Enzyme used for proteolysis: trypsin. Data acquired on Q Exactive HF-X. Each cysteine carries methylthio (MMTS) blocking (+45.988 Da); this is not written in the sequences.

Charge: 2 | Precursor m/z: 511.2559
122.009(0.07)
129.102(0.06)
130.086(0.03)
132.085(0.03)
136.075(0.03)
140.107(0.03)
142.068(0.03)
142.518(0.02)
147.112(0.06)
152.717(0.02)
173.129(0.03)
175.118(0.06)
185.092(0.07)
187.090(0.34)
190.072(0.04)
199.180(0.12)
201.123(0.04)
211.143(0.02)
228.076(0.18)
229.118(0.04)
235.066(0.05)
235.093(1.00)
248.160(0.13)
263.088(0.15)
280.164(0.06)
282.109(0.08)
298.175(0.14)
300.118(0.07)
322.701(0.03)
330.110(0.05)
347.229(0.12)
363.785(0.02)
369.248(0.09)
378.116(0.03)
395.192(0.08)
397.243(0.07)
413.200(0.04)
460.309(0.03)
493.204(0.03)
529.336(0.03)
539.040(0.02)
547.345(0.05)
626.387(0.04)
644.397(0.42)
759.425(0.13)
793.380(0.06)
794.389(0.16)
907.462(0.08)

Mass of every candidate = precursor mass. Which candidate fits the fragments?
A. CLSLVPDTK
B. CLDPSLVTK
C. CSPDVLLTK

Answer B: CLDPSLVTK. For the b and y ions, the match counts are 4 for A, 10 for B and 2 for C.

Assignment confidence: near certain, 99%
Identified fragments: 122.009 a1 | 129.102 y1-18 | 130.086 y1-17 | 147.112 y1 | 173.129 internal SL-28 | 185.092 internal PS | 201.123 internal SL | 229.118 internal LD | 235.093 a2 | 248.160 y2 | 263.088 b2 | 280.164 internal PSL-18 | 282.109 internal DPS-18 | 298.175 internal PSL | 300.118 internal DPS | 322.701 y6^2 | 347.229 y3 | 378.116 b3 | 397.243 internal PSLV | 413.200 internal LDPS | 460.309 y4 | 529.336 y5-18 | 547.345 y5 | 626.387 y6-18 | 644.397 y6 | 759.425 y7